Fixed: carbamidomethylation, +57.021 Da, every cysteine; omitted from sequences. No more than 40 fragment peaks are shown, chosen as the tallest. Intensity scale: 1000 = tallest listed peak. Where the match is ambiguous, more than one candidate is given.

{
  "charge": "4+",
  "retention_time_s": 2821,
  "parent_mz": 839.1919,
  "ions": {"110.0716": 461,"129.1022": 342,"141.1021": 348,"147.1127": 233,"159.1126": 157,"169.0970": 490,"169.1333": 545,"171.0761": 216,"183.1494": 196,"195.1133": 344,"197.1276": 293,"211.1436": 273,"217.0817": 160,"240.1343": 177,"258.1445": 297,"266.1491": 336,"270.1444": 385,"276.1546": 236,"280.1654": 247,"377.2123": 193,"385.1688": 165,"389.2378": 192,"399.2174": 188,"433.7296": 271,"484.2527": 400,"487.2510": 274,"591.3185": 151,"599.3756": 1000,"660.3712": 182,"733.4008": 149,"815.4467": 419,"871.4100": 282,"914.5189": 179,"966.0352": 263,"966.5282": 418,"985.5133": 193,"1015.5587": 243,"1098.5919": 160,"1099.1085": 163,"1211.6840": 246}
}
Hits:
  VSTPSAEKSEAAPPAPPVTHSTPVTVSEPLLEK [fairly confident, 90%]
Formula: C148H241N37O51
Theoretical neutral mass: 3352.7402 Da
Backbone bonds with an ion: 10 of 32
Source protein: DNA repair protein RAD52 homolog (RAD52, P43351)
Neutral mass: 3352.738 Da
Annotation:
ion	m/z
imm. H	110.0716
y1-H2O+	129.1022
y1+	147.1127
a2+	159.1126
b2-H2O+	169.0970
PV-CO internal	169.1333
PL-CO internal	183.1494
PP internal	195.1133
PV internal	197.1276
PL internal	211.1436
SE internal	217.0817
AAP internal	240.1343
y2-H2O+	258.1445
APP internal	266.1491
b3-H2O+	270.1444
y2+	276.1546
PSAE internal	385.1688
y3+	389.2378
y7-H2O++	399.2174
y5+	599.3756
y7+	815.4467
y8+	914.5189
y18++	966.0352
y18++ isotope	966.5282
y9+	1015.5587
y21++	1098.5919
y11+	1211.6840

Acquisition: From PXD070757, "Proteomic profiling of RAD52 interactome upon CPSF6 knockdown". The sample under study is from Homo sapiens. Conditions of this sample: strain: HEK293T; material: cells; genotype: control shRNA; treatment: RAD52-FLAG bait; extract: anti-FLAG immunoprecipitation. Proteolysis was carried out with trypsin. Acquired on Q Exactive with HCD.